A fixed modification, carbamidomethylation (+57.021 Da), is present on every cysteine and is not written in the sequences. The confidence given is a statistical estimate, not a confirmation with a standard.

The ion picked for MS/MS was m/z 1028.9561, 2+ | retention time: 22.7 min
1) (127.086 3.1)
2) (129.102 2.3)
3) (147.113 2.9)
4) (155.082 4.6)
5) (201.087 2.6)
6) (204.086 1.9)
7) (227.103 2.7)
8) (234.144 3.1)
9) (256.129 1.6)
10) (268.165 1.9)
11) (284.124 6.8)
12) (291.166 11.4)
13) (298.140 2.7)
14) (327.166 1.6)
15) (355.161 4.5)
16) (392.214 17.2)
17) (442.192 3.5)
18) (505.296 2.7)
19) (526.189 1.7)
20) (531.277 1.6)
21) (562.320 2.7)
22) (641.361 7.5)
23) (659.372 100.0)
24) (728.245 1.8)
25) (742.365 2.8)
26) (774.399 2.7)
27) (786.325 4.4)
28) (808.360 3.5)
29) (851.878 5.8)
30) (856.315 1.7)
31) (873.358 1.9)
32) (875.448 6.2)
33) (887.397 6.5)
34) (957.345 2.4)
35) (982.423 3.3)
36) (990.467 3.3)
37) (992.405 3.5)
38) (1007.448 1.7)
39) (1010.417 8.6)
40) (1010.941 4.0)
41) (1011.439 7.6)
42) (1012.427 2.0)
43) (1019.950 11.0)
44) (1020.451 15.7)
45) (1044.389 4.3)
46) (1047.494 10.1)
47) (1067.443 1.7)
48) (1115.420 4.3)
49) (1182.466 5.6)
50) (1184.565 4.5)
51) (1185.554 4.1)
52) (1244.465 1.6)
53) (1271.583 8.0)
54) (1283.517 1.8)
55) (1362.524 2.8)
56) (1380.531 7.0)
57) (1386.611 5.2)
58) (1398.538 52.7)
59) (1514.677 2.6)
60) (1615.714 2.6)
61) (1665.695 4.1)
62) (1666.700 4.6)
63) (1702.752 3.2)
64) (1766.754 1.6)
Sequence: GPEASTQDSHGDTDPGLTGSK [0.99]
Mods: none
Calculated monoisotopic mass: 2055.8981 Da
Precursor mass error: -0.2 ppm
Protein match: Condensin complex subunit 1 (Ncapd2, Q8K2Z4)
Protein's organism: Mus musculus
Neutral mass: 2055.898 Da
Interpreted peaks:
ion	m/z
a2	127.086
y1-H2O	129.102
y1	147.113
b2	155.082
internal-EA	201.087
internal-PE	227.103
y2	234.144
a3	256.129
internal-PGL	268.165
b3	284.124
y3	291.166
internal-PEA	298.140
a4	327.166
b4	355.161
y4	392.214
b5	442.192
y5	505.296
y6	562.320
y7-H2O	641.361
y7	659.372
y8	774.399
b8	786.325
y16++	808.360
y17++	851.878
b9	873.358
y9	875.448
y18++	887.397
a10	982.423
y10	990.467
b10-H2O	992.405
b10	1010.417
precursor-H2O++	1019.950
precursor-NH3++	1020.451
y11	1047.494
b11	1067.443
b12	1182.466
y13	1271.583
b13	1283.517
b14-H2O	1380.531
y14	1386.611
b14	1398.538
y15	1514.677
y16	1615.714
b17	1665.695
b17 isotope	1666.700
y17	1702.752
b18	1766.754

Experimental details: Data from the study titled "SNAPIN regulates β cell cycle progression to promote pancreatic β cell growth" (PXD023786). This sample is of Mus musculus origin. Anti-Flag immunoprecipitation eluates from Min6 cells were reduced with DTT, alkylated with iodoacetamide, digested with trypsin on 10 kDa filters (FASP), desalted on StageTips, and analysed by shotgun LC-MS/MS on an Orbitrap Fusion Lumos. Sample details: strain: Min6; material: pancreatic beta cell line cells; treatment: anti-Flag pull-down; extract: Flag immunoprecipitation eluate. Digest: trypsin. Spectra were recorded on Orbitrap Fusion Lumos using HCD fragmentation.